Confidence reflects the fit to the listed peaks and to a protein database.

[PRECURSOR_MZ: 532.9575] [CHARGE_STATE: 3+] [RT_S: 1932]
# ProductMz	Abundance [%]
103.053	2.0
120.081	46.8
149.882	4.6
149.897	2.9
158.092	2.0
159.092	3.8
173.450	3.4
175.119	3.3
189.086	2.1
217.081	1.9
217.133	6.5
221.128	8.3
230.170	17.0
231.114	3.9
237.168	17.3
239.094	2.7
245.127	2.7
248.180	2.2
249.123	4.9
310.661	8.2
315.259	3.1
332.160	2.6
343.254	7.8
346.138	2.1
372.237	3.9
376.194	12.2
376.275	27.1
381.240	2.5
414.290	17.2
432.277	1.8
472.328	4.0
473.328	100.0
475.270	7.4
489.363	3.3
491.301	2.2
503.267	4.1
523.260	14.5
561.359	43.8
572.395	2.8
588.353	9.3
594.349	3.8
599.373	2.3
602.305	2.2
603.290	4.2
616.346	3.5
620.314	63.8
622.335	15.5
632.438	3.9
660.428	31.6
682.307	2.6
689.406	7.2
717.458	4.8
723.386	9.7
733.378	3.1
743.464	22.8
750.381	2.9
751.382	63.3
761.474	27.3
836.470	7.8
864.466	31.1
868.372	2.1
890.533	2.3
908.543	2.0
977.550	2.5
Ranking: {"[+229.1629]-GTSFELLPFGSGR": 0.99}
Modifications: a TMT 6/10/11-plex tag on the N-terminus; Monoisotopic mass: 1595.8510 Da; Precursor error: -0.2 ppm; Backbone bonds with an ion: 8 of 12; Residues the ladder does not order: G1-S3, G10-G12
Interpreted peaks:
620.314 y6
751.382 b5
120.081 immonium F
864.466 b6
230.170 cleaved tag
622.335 b4
523.260 y5
376.194 y4
723.386 a5
310.661 y6 2+
836.470 a6
475.270 b3
603.290 y6-NH3
594.349 a4
175.119 y1
733.378 b5-H2O
977.550 b7
602.305 y6-H2O
158.092 y1-NH3

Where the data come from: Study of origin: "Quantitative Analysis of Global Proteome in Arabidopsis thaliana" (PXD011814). Derived from Arabidopsis thaliana. Conditions of this sample: material: seedling. Cleaved with trypsin. The fragmentation method was HCD, and the measurements were made on Q Exactive.